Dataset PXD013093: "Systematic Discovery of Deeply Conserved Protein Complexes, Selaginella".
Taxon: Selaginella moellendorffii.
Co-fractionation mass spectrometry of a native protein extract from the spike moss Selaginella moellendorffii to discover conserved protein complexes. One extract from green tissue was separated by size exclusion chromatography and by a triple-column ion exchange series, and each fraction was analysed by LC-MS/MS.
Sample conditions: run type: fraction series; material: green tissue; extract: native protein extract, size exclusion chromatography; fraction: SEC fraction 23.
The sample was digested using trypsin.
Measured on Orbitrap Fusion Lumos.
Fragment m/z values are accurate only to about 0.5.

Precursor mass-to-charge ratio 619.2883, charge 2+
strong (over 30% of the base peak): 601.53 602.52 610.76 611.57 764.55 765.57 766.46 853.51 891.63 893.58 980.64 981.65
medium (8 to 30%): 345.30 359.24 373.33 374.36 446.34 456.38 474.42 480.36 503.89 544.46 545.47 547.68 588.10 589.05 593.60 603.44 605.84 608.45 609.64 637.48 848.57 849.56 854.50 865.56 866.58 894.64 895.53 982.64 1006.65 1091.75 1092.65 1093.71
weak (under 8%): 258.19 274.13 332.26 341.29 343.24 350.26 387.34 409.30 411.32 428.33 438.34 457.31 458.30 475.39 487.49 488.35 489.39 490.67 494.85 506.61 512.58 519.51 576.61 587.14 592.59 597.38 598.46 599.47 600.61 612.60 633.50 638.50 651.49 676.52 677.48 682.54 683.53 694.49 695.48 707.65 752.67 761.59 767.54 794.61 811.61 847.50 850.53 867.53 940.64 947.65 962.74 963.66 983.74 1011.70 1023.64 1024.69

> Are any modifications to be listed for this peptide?
Negative.

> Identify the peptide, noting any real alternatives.
* SGLSEYGGNPEK 99%

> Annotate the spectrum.
345.30 → b4
373.33 → y3
374.36 → y3 isotope
446.34 → a5
456.38 → b5-H2O
474.42 → b5
487.49 → y4
544.46 → y5
547.68 → y10++
601.53 → y6
610.76 → p-H2O++
637.48 → b6
676.52 → b7-H2O
694.49 → b7
764.55 → y7
847.50 → b9-H2O
848.57 → b9-NH3
849.56 → b9-NH3 isotope
865.56 → b9
866.58 → b9 isotope
893.58 → y8
894.64 → y8 isotope
963.66 → y9-NH3
980.64 → y9
1091.75 → b11
1093.71 → y10

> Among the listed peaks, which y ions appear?
y3, y4, y5, y6, y7, y8, y9 and y10.

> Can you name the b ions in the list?
b4, b5, b6, b7, b9 and b11.

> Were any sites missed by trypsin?
It has none.

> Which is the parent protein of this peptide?
3-beta hydroxysteroid dehydrogenase/isomerase domain-containing protein (SELMODRAFT_227661, D8R4V2), residues 276 to 287.